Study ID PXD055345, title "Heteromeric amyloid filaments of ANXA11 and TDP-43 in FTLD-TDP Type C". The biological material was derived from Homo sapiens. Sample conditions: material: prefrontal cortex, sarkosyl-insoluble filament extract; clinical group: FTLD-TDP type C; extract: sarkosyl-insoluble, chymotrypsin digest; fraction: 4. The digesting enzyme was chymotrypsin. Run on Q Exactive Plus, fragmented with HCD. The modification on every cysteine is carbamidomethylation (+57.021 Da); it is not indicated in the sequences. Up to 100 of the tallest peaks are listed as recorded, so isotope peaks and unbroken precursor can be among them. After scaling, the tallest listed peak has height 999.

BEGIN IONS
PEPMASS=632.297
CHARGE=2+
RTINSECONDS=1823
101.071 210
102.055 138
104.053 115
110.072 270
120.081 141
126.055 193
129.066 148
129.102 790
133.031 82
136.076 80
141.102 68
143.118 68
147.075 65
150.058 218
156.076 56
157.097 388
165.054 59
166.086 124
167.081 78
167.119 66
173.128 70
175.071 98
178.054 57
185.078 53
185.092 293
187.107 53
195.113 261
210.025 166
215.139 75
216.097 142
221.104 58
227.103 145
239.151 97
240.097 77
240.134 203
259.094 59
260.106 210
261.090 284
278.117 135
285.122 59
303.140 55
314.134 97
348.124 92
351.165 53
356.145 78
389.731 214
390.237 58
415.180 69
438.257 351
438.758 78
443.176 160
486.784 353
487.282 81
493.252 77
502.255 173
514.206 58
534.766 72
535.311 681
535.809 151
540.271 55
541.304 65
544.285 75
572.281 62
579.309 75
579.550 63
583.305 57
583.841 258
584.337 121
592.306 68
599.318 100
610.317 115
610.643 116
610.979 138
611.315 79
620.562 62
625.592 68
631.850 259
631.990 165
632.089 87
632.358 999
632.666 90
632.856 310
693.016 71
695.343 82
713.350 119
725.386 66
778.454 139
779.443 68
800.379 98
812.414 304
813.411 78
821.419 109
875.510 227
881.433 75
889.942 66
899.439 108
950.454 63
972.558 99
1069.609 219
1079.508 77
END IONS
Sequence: SPEEAKAVSSQM
ID confidence: 99%
Modified residues: none; Cleavages seen: 9 of 11; From protein: Succinate--CoA ligase [ADP-forming] subunit beta, mitochondrial (SUCLA2, Q9P2R7); Species: Homo sapiens; Measured neutral mass: 1262.579 Da; Residues the ladder does not order: S1-P2, K6-A7
Fragment ions: 157.097 (a2); 812.414 (b8); 185.092 (b2); 261.090 (y2-NH3); 150.058 (y1); 101.071 (imm(Q)); 260.106 (y2-H2O); 443.176 (b4); 102.055 (imm(E)); 278.117 (y2); 713.350 (b7); 104.053 (imm(M)); 821.419 (y8); 899.439 (b9); 314.134 (b3); 348.124 (y3-NH3); 695.343 (b7-H2O); 813.411 (b8 isotope); 167.081 (b2-H2O); 356.145 (internal PEE); 1079.508 (y10); 881.433 (b9-H2O); 415.180 (a4); 950.454 (y9); 514.206 (b5)